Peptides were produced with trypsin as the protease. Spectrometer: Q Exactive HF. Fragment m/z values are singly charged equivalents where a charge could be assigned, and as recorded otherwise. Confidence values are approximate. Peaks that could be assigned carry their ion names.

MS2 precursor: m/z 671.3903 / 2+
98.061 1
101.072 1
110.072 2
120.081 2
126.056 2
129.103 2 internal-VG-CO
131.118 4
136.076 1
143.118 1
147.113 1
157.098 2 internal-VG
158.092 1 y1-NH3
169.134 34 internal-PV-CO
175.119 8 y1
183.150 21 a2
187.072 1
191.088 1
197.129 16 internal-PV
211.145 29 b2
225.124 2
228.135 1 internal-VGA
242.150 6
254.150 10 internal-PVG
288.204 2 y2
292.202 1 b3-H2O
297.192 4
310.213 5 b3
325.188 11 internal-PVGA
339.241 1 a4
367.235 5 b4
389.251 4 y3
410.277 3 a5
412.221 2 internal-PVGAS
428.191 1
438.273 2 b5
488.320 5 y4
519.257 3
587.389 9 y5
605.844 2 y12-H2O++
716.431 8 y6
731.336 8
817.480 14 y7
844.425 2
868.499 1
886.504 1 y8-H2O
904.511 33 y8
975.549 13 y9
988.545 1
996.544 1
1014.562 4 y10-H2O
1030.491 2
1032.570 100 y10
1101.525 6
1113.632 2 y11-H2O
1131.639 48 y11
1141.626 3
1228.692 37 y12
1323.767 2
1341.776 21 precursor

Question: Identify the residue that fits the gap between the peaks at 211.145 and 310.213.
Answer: The distance between the peaks is 99.068, which fits the residue mass of valine (V), 99.068.

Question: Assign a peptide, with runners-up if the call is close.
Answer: LPVGASTEVVTLR [very high]

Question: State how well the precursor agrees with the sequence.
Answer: The expected m/z is 671.3905, making the error -0.2 ppm.

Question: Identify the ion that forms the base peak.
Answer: m/z 1032.570, ion y10, the last 10 residues (GASTEVVTLR), charge 1+.